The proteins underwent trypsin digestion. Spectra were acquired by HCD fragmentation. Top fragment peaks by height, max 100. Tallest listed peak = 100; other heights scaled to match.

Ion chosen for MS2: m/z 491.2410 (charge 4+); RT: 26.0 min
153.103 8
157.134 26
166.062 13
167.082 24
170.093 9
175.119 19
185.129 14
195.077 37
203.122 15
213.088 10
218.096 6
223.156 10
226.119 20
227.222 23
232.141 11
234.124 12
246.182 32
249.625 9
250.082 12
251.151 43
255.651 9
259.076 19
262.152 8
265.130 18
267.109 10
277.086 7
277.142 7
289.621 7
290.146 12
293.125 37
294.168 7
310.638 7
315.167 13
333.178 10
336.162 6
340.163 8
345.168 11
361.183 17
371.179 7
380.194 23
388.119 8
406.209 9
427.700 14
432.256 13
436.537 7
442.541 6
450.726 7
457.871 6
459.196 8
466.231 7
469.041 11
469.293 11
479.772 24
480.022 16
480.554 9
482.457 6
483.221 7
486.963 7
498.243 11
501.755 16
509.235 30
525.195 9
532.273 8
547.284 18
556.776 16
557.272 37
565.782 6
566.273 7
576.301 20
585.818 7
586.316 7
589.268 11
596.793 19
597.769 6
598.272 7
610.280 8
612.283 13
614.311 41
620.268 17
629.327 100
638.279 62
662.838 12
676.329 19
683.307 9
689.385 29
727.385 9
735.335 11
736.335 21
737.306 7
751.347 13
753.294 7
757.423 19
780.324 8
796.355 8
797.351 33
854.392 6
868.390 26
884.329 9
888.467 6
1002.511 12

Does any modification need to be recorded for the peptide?
None to report.

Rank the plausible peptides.
LHEEEPPQNMKPGAAGEK (high)

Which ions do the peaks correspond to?
223.16 a2
226.12 int. PGA
251.15 b2
310.64 b5-H2O++
315.17 y7++
333.18 y3
340.16 int. PQN
380.19 b3
483.22 int. PGAAGE
501.76 y10++
509.24 b4
525.20 int. HEEE
532.27 y6
556.78 y11-H2O++
557.27 y11-NH3++
565.78 y11++
610.28 a5
614.31 y12++
620.27 b5-H2O
629.33 y7
638.28 b5
662.84 y13++
735.34 b6
757.42 y8
888.47 y9
1002.51 y10

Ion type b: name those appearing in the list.
b2, b3, b4, b5 and b6.

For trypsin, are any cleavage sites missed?
No, none.

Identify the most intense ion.
The ion at m/z 629.327 is y7, corresponding to the last 7 residues (PGAAGEK), charge 1+.

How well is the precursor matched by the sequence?
The deviation from the calculated m/z of 491.2401 is +1.8 ppm.